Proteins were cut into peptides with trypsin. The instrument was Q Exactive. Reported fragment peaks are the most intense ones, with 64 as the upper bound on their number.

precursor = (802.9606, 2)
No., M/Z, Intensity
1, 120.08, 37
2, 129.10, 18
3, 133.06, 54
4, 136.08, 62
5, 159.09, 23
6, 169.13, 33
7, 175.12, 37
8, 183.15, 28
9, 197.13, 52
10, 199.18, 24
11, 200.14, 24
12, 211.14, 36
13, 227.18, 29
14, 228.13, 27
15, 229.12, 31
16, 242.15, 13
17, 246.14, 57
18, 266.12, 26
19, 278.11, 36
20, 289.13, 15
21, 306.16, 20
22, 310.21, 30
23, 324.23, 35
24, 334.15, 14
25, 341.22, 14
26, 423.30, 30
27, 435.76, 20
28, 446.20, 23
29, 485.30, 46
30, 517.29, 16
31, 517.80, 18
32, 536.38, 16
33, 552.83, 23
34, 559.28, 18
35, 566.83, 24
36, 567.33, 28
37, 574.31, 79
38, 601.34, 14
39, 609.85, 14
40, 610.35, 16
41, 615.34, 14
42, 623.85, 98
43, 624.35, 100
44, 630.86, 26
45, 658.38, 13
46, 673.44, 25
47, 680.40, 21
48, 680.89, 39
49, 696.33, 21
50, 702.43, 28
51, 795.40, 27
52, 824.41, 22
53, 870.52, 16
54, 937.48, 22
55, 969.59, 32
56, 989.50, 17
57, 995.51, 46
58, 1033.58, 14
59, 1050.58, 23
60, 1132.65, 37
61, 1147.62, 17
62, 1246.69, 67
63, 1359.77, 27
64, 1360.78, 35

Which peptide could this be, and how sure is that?
VPLLIHQPAYNLLN
Certainty: 99%

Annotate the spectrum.
133.06 y1+, 246.14 y2+, 197.13 b2+, 310.21 b3+, 423.30 b4+, 536.38 b5+, 673.44 b6+, 969.59 b9+, 485.30 b9++, 1132.65 b10+, 566.83 b10++, 1246.69 b11+, 623.85 b11++, 1359.77 b12+, 680.40 b12++, 228.13 y2-H2O+, 229.12 y2-NH3+, 341.22 y3-H2O+, 615.34 b11-NH3++, 169.13 a2+, 324.23 internal PLL, 446.20 internal PAYN, 559.28 internal PAYNL, 702.43 internal PLLIHQ, 136.08 Y immonium, 567.33 b10++ 13C, 624.35 b11++ 13C, 1360.78 b12+ 13C

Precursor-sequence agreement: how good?
Since the calculated m/z is 802.9616, the error works out to -1.2 ppm.